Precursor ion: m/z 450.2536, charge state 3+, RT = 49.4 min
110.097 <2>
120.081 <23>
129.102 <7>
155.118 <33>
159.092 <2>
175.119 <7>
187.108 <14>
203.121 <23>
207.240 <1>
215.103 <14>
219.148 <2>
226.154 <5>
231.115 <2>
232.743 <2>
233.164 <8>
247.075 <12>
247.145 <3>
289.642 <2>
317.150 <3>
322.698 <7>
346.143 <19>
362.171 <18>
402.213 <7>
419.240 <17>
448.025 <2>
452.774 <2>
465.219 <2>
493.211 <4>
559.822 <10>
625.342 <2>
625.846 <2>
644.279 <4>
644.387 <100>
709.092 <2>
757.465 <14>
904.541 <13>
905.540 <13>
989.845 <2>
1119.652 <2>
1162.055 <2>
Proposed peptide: VMDVFIPKPFR - very high, 99%
Molecular formula: C65H101N15O14S
Precursor mass error: +1.2 ppm
Matched intensity: 82%
Order not shown by the fragments: P7-K8, P9-F10
Explained peaks:
110.097 <2> [?]
120.081 <23> [immonium F]
129.102 <7> [?]
155.118 <33> [?]
159.092 <2> [?]
175.119 <7> [y1]
187.108 <14> [internal DV-CO]
203.121 <23> [a2]
207.240 <1> [?]
215.103 <14> [internal DV]
219.148 <2> [internal VF-CO]
226.154 <5> [internal PK]
231.115 <2> [b2]
232.743 <2> [?]
233.164 <8> [?]
247.075 <12> [internal MD]
247.145 <3> [internal VF]
289.642 <2> [?]
317.150 <3> [?]
322.698 <7> [y5^2]
346.143 <19> [b3]
362.171 <18> [internal DVF]
402.213 <7> [y3-NH3]
419.240 <17> [y3]
448.025 <2> [?]
452.774 <2> [y7^2]
465.219 <2> [?]
493.211 <4> [internal MDVF]
559.822 <10> [y9^2]
625.342 <2> [y10^2]
625.846 <2> [y10^2+i]
644.279 <4> [?]
644.387 <100> [y5]
709.092 <2> [?]
757.465 <14> [y6]
904.541 <13> [y7]
905.540 <13> [y7+i]
989.845 <2> [?]
1119.652 <2> [?]
1162.055 <2> [?]

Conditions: Sampled organism(s): Homo sapiens. Ion dissociation was performed by HCD.